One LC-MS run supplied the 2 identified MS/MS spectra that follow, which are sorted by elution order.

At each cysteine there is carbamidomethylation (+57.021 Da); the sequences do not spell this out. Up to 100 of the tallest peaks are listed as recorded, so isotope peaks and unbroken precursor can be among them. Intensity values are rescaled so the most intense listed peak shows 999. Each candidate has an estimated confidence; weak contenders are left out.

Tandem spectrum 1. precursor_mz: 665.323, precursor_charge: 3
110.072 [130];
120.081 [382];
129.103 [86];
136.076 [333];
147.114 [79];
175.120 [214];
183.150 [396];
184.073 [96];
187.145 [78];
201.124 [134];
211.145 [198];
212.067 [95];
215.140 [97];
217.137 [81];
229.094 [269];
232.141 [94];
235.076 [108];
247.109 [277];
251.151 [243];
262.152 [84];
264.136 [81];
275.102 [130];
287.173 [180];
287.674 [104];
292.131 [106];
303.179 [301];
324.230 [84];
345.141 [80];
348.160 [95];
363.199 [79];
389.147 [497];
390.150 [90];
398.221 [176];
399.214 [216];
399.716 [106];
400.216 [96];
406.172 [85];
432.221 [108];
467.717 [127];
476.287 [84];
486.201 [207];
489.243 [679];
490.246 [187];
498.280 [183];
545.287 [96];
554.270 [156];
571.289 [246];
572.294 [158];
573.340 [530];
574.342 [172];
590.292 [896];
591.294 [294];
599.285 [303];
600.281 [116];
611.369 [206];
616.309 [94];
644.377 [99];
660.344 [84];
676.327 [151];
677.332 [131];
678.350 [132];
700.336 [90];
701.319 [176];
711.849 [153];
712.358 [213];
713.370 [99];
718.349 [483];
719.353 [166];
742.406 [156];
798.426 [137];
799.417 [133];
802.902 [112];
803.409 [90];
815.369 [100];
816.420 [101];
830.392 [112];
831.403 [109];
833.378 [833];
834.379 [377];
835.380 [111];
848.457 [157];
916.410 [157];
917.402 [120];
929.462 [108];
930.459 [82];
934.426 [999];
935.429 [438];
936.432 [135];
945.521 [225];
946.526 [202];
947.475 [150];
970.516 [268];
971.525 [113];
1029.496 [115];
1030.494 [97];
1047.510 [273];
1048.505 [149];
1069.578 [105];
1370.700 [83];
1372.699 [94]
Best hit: QYNPILSMLTN[Deamidated]QTGEAGR (0.90)
Molecular formula: C84H136N24O30S
Intensity explained: 57%
Bonds covered: 13 of 17
Measured neutral mass: 1992.947 Da
Order not shown by the fragments: Q1-Y2, P4-I5, L6-M8
Fragment ions:
mz,ion
136.076,Y immonium
175.120,y(1)
183.150,int(PI-CO)
187.145,int(LT-CO)
201.124,int(LS)
211.145,int(PI)
215.140,int(LT)
232.141,y(2)
264.136,a(2)
275.102,b(2)-NH3
292.131,b(2)
303.179,y(3)
324.230,int(PIL)
345.141,int(TN[Deamidated]Q)
389.147,b(3)-NH3
390.150,b(3)-NH3 isotope
406.172,b(3)
432.221,y(4)
467.717,y(9)(2+)
486.201,b(4)-NH3
489.243,y(5)
490.246,y(5) isotope
590.292,y(6)
591.294,y(6) isotope
599.285,b(5)-NH3
616.309,b(5)
700.336,y(7)-H2O
701.319,y(7)-NH3
718.349,y(7)
719.353,y(7) isotope
815.369,y(8)-H2O
833.378,y(8)
834.379,y(8) isotope
835.380,y(8) 2nd isotope
916.410,y(9)-H2O
917.402,y(9)-NH3
929.462,b(8)-H2O
930.459,b(8)-H2O isotope
934.426,y(9)
935.429,y(9) isotope
936.432,y(9) 2nd isotope
947.475,b(8)
1029.496,y(10)-H2O
1030.494,y(10)-H2O isotope
1047.510,y(10)
1048.505,y(10) isotope

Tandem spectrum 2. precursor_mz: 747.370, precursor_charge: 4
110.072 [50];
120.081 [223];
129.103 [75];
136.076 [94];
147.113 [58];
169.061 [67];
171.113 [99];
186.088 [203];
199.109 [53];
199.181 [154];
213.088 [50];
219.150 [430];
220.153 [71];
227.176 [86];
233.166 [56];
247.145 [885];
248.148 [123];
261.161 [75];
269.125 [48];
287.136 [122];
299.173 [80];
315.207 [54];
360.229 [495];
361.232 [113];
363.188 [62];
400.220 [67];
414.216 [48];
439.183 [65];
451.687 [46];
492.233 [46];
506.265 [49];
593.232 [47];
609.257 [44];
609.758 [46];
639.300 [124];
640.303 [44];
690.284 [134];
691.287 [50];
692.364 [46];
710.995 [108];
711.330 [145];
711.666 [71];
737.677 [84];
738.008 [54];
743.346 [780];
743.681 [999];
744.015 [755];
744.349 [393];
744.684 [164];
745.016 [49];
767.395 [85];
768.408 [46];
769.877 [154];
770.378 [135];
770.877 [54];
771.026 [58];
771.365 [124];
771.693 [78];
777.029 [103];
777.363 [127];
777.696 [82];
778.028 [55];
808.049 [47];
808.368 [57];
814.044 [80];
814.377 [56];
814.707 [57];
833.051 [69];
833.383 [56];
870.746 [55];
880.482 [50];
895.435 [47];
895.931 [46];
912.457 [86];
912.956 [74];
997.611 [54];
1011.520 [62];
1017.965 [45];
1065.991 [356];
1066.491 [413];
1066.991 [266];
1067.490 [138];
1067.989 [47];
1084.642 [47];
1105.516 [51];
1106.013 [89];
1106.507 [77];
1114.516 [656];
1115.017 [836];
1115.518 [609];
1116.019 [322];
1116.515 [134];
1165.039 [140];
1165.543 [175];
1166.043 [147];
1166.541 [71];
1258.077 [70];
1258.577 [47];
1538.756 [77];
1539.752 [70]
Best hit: VFLLGQTPPEDNHPDLSDMLKFESEK (0.99)
Molecular formula: C133H204N32O44S
Intensity explained: 86%
Bonds covered: 14 of 25
Measured neutral mass: 2985.451 Da
Order not shown by the fragments: V1-F2, L4-Q6, P9-D11, N12-H13, P14-D18, S24-E25
Fragment ions:
mz,ion
110.072,H immonium
120.081,F immonium
129.103,y(1)-H2O
147.113,y(1)
171.113,int(LG)
186.088,int(GQ)
199.109,int(TP)
199.181,int(LL-CO)
213.088,int(PD)
219.150,a(2)
220.153,a(2) isotope
227.176,int(LL)
233.166,int(FL-CO)
247.145,b(2)
248.148,b(2) isotope
261.161,int(FL)
269.125,int(GQT-H2O)
287.136,int(GQT)
299.173,int(LGQ)
360.229,b(3)
361.232,b(3) isotope
363.188,y(3)
400.220,int(LGQT)
439.183,int(PPED)
492.233,y(4)
506.265,y(8)(2+)
593.232,int(PEDNH)
639.300,y(5)
640.303,y(5) isotope
690.284,int(PPEDNH)
691.287,int(PPEDNH) isotope
710.995,y(18)(3+)
711.330,y(18)(3+) isotope
711.666,y(18)(3+) 2nd isotope
743.346,y(19)(3+)
743.681,y(19)(3+) isotope
744.015,y(19)(3+) 2nd isotope
744.349,y(19)(3+) 3rd isotope
767.395,y(6)
769.877,y(13)(2+)
770.378,y(13)(2+) isotope
770.877,y(13)(2+) 2nd isotope
777.029,y(20)(3+)
777.363,y(20)(3+) isotope
777.696,y(20)(3+) 2nd isotope
778.028,y(20)(3+) 3rd isotope
880.482,y(7)
895.435,y(15)(2+)
895.931,y(15)(2+) isotope
1011.520,y(8)
1065.991,y(18)(2+)
1066.491,y(18)(2+) isotope
1066.991,y(18)(2+) 2nd isotope
1067.490,y(18)(2+) 3rd isotope
1105.516,y(19)-H2O(2+)
1106.013,y(19)-NH3(2+)
1106.507,y(19)-NH3(2+) isotope
1114.516,y(19)(2+)
1115.017,y(19)(2+) isotope
1115.518,y(19)(2+) 2nd isotope
1116.019,y(19)(2+) 3rd isotope
1165.039,y(20)(2+)
1165.543,y(20)(2+) isotope
1166.043,y(20)(2+) 2nd isotope
1166.541,y(20)(2+) 3rd isotope
1538.756,y(13)
1539.752,y(13) isotope

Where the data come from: The sample originates from Homo sapiens. Digestion enzyme: trypsin. Fragmentation was carried out by HCD.